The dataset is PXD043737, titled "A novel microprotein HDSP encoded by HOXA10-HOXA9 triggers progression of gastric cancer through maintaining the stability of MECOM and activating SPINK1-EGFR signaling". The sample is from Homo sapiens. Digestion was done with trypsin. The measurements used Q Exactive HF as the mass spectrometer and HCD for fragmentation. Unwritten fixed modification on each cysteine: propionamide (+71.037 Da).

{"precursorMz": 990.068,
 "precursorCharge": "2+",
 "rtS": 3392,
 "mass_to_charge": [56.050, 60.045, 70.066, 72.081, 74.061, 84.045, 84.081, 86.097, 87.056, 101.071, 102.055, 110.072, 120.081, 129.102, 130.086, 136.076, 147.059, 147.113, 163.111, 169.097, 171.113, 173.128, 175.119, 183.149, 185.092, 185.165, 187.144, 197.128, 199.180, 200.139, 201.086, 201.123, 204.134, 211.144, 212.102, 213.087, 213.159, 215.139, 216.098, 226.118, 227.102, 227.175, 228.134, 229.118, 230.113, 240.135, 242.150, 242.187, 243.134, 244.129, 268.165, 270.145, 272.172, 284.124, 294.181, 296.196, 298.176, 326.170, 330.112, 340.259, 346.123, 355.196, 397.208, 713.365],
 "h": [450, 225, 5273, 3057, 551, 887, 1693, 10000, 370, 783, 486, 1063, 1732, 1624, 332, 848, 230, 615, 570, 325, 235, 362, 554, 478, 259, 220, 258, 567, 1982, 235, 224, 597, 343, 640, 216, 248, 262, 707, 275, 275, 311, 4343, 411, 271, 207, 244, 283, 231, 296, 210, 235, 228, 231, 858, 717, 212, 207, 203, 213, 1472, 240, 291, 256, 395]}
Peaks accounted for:
74.061 → immonium T
84.045 → immonium E-H2O
84.081 → immonium K-NH3
86.097 → immonium L/I
87.056 → immonium N
102.055 → immonium E
120.081 → immonium F
129.102 → y1-H2O
130.086 → y1-NH3
147.113 → y1
171.113 → int IG
187.144 → int IT-CO
197.128 → int IT-H2O
199.180 → a2
200.139 → int NI-CO
201.123 → int DL-CO
215.139 → int IT
216.098 → int NT
227.175 → b2
228.134 → int NI
229.118 → int DL
242.187 → int LK
294.181 → y2
340.259 → b3
346.123 → int TED
713.365 → y6
Candidates, best first:
  ILLITEDLKNIGNTFFK, 0.90
Chemical formula: C93H151N21O26
Calculated mass: 1978.1139 Da
Backbone bonds with an ion: 5 of 16
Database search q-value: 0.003
From protein: Peptidyl-prolyl cis-trans isomerase D (PPID, Q08752)
Precursor neutral mass: 1978.121 Da